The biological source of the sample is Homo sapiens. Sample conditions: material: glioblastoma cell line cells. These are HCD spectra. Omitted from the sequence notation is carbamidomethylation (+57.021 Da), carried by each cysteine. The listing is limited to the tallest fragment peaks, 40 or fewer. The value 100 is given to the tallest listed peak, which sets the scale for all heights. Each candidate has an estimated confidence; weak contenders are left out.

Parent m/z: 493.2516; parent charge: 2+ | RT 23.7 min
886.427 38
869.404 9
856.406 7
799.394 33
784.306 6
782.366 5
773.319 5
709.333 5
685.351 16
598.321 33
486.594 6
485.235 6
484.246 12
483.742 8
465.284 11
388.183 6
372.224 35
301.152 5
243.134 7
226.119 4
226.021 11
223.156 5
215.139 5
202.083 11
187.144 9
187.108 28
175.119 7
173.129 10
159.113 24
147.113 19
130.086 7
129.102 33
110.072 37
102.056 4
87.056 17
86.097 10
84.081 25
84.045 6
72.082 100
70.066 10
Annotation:
ion	m/z
y1	147.113
y3	372.224
y5	598.321
y6	685.351
y7	799.394
y8	886.427
b2	187.108
b3	301.152
b4	388.183
b5	485.235
y1-H2O	129.102
y1-NH3	130.086
y7-NH3	782.366
y8-NH3	869.404
a2	159.113
parent-H2O(2+)	484.246
int(SN)	202.083
int(PQ)	226.119
Imm-P	70.066
Imm-V	72.082
Imm-E-H2O	84.045
Imm-K-NH3	84.081
Imm-N	87.056
Imm-E	102.056
Best match: VSNSPEPQK, 99%
Chemical formula: C41H68N12O16
From protein: C-Jun-amino-terminal kinase-interacting protein 4 (SPAG9, O60271)
Measured neutral mass: 984.489 Da
Order not shown by the fragments: P7-Q8